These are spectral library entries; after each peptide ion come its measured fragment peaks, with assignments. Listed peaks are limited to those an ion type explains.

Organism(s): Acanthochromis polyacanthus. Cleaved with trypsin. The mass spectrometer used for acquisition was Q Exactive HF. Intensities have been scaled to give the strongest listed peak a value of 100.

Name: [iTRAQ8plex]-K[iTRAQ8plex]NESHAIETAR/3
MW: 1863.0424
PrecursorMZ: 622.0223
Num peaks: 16
110.072 100 imm. H
112.087 12 imm. R-NH3
158.093 10 y1-NH3
175.119 96 y1
246.156 12 y2
305.210 29 intact tag
347.203 16 y3
369.259 14 b1 2+
476.249 8 y4
490.801 13 b3 2+
589.327 16 y5
602.842 8 b5 2+
660.368 23 y6
797.423 9 y7
884.454 13 y8
1127.543 12 y10
Assignment confidence: 0.99

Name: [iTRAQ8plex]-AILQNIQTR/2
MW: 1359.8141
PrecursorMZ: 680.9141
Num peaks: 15
101.071 15 imm. Q
112.087 13 imm. R-NH3
158.093 12 y1-NH3
175.119 88 y1
276.165 13 y2
305.211 49 intact tag
376.247 100 b1
461.338 11 a2
489.331 37 b2
602.417 12 b3
631.351 14 y5
759.404 18 y6
844.518 13 b5
872.493 40 y7
985.579 48 y8
Assignment confidence: 0.99